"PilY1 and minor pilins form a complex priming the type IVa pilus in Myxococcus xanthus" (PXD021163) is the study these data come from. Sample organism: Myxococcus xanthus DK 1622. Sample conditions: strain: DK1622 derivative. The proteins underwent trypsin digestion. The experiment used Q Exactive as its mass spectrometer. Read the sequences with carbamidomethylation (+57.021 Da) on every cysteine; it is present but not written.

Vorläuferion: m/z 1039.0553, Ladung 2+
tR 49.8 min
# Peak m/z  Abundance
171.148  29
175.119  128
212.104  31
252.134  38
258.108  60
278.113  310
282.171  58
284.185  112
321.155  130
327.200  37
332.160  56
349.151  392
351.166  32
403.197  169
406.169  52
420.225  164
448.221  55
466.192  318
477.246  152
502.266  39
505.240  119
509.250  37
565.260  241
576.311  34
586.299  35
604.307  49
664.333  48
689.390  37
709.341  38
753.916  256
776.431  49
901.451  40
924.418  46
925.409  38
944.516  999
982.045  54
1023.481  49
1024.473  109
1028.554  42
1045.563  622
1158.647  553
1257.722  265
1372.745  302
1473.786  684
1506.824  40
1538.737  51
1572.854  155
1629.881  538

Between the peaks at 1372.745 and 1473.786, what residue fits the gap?
Taking the difference yields 101.041, in agreement with threonine (T), residue mass 101.048.

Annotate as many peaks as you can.
y1: 175.119
y7: 689.390
y8: 776.431
y10: 944.516
y11: 1045.563
y12: 1158.647
y13: 1257.722
y14: 1372.745
y15: 1473.786
y16: 1572.854
y17: 1629.881
b3: 278.113
b4: 349.151
b5: 448.221
b6: 505.240
b7: 604.307
b7-H2O: 586.299
b10-H2O: 901.451
a4: 321.155
a5: 420.225
a6: 477.246
a7: 576.311
internal AVGV: 327.200

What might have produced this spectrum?
1. GGYAVGVTDVLTPASGGTSVLR, probability 0.90

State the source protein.
N-acetylmuramoyl-L-alanine amidase (MXAN_2814, Q1D8J2), residues 705 to 726.

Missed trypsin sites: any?
No site was missed.

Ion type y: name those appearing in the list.
y1, y7, y8, y10, y11, y12, y13, y14, y15, y16 and y17.

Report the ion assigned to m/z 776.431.
At m/z 776.431 the ion is y8, which denotes the last 8 residues (SGGTSVLR), charge 1+.